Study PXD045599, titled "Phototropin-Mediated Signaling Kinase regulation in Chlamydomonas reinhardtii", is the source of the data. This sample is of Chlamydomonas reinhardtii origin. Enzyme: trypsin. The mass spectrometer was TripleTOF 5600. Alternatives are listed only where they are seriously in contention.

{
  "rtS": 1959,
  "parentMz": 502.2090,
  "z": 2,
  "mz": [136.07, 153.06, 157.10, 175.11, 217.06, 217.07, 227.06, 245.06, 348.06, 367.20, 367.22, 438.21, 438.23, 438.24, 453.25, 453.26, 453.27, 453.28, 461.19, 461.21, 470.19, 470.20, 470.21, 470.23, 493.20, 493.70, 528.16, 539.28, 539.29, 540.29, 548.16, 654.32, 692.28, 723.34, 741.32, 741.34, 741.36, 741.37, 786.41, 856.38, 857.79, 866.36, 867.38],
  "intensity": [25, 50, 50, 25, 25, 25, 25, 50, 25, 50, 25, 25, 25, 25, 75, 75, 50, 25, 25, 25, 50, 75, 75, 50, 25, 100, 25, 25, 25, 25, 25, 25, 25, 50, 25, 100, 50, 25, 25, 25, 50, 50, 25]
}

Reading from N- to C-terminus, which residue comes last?
Residue: lysine (K).

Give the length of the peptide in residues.
9 amino acid residues.

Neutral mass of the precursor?
In daltons, 1002.403, from (m/z − 1.00728) × 2.

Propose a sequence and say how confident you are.
M(+15.99)DSDTAGYK, very strong

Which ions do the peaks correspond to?
245.06 is b2-18; 367.20 is y3; 438.23 is y4; 470.20 is parent-64^2; 493.20 is parent-18^2; 493.70 is parent-17^2; 539.28 is y5; 548.16 is b5-18; 654.32 is y6; 723.34 is y7-18; 741.34 is y7; 856.38 is y8

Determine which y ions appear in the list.
y3, y4, y5, y6, y7 and y8.

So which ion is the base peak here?
The m/z 493.70 peak is parent-17^2, meaning the whole peptide after loss of ammonia.

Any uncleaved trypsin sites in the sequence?
It has none.